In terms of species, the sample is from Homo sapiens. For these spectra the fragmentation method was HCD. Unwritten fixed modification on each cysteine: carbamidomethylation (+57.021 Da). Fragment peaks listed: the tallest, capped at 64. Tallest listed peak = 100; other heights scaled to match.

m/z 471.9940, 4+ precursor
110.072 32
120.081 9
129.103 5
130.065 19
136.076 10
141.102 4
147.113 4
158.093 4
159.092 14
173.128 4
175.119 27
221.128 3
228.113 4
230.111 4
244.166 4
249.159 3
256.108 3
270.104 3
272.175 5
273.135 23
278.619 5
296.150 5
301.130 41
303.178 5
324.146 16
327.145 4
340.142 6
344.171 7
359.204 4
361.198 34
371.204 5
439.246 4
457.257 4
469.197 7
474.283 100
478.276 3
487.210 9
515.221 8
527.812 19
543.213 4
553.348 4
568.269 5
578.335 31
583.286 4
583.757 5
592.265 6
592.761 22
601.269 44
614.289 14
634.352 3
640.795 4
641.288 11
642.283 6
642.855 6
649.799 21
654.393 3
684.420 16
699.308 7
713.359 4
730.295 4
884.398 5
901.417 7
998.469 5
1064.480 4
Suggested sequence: HYWNETVRDPILWR (high, 99%)
Mods: none | From protein: F-box only protein 4 (FBXO4, Q9UKT5) | Protein positions: 87-100 | Organism: Homo sapiens | Neutral mass: 1883.947 Da | Order not shown by the fragments: H1-Y2, R8-D9
Fragment assignments: 175.119 is y1 | 361.198 is y2 | 474.283 is y3 | 684.420 is y5 | 478.276 is y7²⁺ | 527.812 is y8²⁺ | 578.335 is y9²⁺ | 642.855 is y10²⁺ | 301.130 is b2 | 487.210 is b3 | 730.295 is b5 | 601.269 is b9²⁺ | 649.799 is b10²⁺ | 158.093 is y1-NH3 | 344.171 is y2-NH3 | 457.257 is y3-NH3 | 469.197 is b3-H2O | 592.265 is b9-H2O²⁺ | 592.761 is b9-NH3²⁺ | 640.795 is b10-H2O²⁺ | 641.288 is b10-NH3²⁺ | 273.135 is a2 | 371.204 is VRD internal | 110.072 is immonium H | 136.076 is immonium Y | 159.092 is immonium W